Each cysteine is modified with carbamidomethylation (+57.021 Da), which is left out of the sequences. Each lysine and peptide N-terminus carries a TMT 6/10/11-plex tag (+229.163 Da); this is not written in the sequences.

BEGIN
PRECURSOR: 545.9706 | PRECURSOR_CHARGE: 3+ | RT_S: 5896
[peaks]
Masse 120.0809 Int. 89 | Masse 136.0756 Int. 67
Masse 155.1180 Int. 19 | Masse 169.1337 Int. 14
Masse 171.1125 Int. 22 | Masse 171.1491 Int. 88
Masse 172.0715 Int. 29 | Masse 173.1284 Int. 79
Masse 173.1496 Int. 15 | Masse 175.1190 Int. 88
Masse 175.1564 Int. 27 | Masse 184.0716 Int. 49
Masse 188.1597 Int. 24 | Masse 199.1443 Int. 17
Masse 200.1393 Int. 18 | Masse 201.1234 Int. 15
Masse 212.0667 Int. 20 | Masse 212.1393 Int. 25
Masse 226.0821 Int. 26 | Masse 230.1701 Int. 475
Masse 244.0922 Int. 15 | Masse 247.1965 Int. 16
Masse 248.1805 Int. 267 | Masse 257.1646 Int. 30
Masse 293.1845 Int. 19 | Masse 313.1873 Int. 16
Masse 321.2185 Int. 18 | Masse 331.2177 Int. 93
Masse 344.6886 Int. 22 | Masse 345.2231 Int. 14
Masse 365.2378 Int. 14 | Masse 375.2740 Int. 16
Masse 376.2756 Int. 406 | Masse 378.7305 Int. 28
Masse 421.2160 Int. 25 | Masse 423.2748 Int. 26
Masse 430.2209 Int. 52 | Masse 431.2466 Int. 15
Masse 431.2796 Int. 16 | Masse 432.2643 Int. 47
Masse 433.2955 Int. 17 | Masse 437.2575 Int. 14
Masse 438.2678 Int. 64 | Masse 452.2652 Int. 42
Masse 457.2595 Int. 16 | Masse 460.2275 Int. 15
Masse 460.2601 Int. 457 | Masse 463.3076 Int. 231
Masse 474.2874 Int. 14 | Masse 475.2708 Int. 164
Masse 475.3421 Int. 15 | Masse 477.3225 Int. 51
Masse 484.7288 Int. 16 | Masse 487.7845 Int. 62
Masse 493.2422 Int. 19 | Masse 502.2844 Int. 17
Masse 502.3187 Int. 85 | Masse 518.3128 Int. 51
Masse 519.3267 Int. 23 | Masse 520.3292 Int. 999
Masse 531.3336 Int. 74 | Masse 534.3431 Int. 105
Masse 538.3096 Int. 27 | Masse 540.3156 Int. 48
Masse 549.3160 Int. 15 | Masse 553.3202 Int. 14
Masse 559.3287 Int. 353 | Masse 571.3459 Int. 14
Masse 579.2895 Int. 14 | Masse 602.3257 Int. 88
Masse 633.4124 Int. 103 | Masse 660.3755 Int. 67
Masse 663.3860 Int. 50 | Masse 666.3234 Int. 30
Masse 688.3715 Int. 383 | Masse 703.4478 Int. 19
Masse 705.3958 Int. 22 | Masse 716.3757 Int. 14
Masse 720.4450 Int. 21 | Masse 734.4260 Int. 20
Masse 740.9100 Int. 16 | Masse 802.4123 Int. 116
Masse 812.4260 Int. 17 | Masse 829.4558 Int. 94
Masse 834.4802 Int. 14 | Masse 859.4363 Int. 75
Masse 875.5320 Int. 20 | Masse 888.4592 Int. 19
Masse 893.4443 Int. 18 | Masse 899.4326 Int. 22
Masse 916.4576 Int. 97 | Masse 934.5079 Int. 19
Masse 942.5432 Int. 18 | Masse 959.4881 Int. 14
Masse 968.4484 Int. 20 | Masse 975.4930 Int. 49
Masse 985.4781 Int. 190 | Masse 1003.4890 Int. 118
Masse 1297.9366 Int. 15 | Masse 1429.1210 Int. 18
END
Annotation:
ion	m/z
y1 +K	376.2756
y2 +S	463.3076
y3 +G	520.3292
y4 +L	633.4124
y5 +S	720.4450
y7 +GG	834.4802
b1 +T	331.2177
b2 +E	460.2601
b3 +V	559.3287
b4 +E	688.3715
b5 +N	802.4123
b6 +G	859.4363
b7 +G	916.4576
b8 +S	1003.4890
y3-H2O	502.3187
b7-NH3	899.4326
b8-H2O	985.4781
a2	432.2643
a3	531.3336
a4	660.3755
a7	888.4592
a8	975.4930
internal LG	171.1125
internal NG	172.0715
internal SL-CO	173.1284
internal SL	201.1234
internal EN-H2O	226.0821
internal EN	244.0922
cleaved tag	230.1701
Proposed sequence: TEVENGGSLGSK
Confidence: near certain, 99%
Competing matches: none found
Chemical formula: C63[13C]8H120N16[15N]2O25; Error: +1.1 ppm; Explained intensity: 65%; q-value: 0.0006; Protein: Pyruvate kinase PKM (PKM, P14618); Residues: 195-206; Precursor neutral mass: 1634.890 Da; Specificity: one end was not made by the enzyme

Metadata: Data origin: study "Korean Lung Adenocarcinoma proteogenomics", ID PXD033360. Organism of origin: Homo sapiens. Sample conditions: material: lung tissue; clinical group: never-smoker lung adenocarcinoma without EGFR or ALK alteration; extract: tryptic peptides, high-pH reversed-phase fraction, global proteome; fraction: 3. The protein sample was treated with trypsin for digestion. Setup: Q Exactive, HCD.